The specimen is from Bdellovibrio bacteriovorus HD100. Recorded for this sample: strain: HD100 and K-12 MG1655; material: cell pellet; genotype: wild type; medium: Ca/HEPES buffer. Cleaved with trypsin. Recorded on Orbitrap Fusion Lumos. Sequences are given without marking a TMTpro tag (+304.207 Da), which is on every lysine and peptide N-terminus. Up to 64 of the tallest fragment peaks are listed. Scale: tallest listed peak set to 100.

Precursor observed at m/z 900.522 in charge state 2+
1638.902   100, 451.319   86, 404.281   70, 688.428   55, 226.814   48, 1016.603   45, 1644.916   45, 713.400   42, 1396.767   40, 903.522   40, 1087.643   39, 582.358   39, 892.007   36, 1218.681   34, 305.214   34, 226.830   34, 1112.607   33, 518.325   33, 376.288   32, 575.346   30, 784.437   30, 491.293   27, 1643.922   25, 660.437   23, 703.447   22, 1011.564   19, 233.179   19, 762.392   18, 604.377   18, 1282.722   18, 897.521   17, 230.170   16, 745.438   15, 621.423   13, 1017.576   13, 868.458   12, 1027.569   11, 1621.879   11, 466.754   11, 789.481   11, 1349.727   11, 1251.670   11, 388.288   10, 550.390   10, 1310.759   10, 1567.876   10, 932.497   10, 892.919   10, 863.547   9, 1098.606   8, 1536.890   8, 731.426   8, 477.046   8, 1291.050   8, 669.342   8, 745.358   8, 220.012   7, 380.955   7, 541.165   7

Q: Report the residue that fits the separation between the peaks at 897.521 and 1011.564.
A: The spacing of 114.043 matches asparagine (N), whose residue mass is 114.043.

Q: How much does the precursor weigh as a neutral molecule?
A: Neutral mass: 1799.029 Da; formula: (m/z − 1.00728) × 2.

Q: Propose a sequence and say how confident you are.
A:
1. VNGITNLAMMK - 99%

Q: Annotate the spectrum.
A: 305.214 [whole tag] | 376.288 [a1] | 404.281 [b1] | 451.319 [y1] | 518.325 [b2] | 575.346 [b3] | 582.358 [y2] | 660.437 [a4] | 688.428 [b4] | 713.400 [y3] | 784.437 [y4] | 789.481 [b5] | 892.007 [parent-NH3 2+] | 897.521 [y5] | 903.522 [b6] | 1011.564 [y6] | 1016.603 [b7] | 1087.643 [b8] | 1112.607 [y7] | 1218.681 [b9] | 1282.722 [y9] | 1349.727 [b10] | 1396.767 [y10]
Another precursor seems to contribute: WLVANEYAVK/2 at m/z 901.03, with 550.390 [y2] | 604.377 [b2] | 621.423 [y3] | 703.447 [b3] | 1027.569 [y6] | 1098.606 [y7] | 1251.670 [b8] | 1310.759 [y9]